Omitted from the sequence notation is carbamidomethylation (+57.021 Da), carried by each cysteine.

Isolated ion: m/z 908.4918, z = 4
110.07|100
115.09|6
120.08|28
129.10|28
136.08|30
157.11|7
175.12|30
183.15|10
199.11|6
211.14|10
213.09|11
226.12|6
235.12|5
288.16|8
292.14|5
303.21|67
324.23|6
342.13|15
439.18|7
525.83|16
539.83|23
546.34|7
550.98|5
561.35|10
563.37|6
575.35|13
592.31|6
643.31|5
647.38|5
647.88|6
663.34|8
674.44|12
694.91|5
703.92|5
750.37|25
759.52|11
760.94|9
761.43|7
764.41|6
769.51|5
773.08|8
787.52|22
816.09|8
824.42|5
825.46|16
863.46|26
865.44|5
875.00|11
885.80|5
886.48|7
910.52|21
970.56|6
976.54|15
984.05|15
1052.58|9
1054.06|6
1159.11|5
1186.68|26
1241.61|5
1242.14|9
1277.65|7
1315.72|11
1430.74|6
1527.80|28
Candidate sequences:
#1 RILYKLPGHAGSINEVAFHPDEPIIISASSDKR: 99%
Modifications: none; Intensity explained: 81%; Bonds covered: 23 of 32; Organism: Homo sapiens; Order not fixed by the main ion series: R1-Y4, P7-H9, G11-S12, P23-I24, S29-D31
Fragment matches: 110.07 immonium H, 303.21 y2, 175.12 y1, 136.08 immonium Y, 1527.80 y14, 120.08 immonium F, 1186.68 y11, 863.46 y8, 750.37 y7, 539.83 b9++, 787.52 b6, 910.52 b17++, 825.46 b15++, 976.54 y9, 984.05 b18++, 342.13 int. PDE, 575.35 b10++, 674.44 b5, 759.52 a6, 875.00 b16++, 213.09 int. PD, 1315.72 y12, 211.14 int. LP, 183.15 int. LP-CO, 1052.58 b19++, 760.94 b14++, 663.34 y6, 439.18 int. PDEP, 546.34 b4, 157.11 y1-H2O, 647.88 b12++ iso1, 764.41 y14++, 324.23 int. PII, 592.31 y5, 1430.74 y13, 235.12 int. HP, 885.80 b24+++, 694.91 b13-H2O++, 769.51 b6-H2O, 647.38 b12++, 824.42 y15-NH3++, 703.92 b13++, 292.14 int. PGH

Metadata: The analysed material came from Homo sapiens. Nuclear protein extraction from stimulated PBMCs, tryptic digestion, LC-MS/MS on a Q Exactive high-resolution mass spectrometer. Sample details: material: peripheral blood mononuclear cells; treatment: inflammatory stimulation; extract: nuclear proteins; method: Q Exactive LC-MS/MS. Proteins were digested with trypsin. For these spectra the fragmentation method was HCD.